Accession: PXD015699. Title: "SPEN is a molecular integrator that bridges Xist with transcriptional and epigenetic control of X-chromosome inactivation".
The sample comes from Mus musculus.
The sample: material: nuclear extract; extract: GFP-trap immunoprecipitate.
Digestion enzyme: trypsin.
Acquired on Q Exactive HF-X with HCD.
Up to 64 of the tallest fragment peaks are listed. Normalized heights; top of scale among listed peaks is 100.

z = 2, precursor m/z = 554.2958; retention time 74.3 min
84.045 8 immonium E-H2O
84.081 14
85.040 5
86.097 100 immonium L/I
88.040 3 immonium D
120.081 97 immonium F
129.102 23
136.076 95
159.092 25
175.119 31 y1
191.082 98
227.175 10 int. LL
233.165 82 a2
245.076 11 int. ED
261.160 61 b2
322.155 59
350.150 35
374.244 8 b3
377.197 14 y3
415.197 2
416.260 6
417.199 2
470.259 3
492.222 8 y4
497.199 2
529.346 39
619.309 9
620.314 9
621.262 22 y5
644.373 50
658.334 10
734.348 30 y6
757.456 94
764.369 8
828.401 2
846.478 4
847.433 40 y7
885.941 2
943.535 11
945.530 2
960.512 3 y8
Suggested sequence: FLLLEDAMR
ID confidence: very strong
Modified residues: none
Formula: C50H82N12O14S
Calculated mass: 1106.5794 Da
Precursor mass error: -2.1 ppm
Backbone bonds with an ion: 7 of 8
Species: Mus musculus
Measured neutral mass: 1106.577 Da
Residues the ladder does not order: A7-M8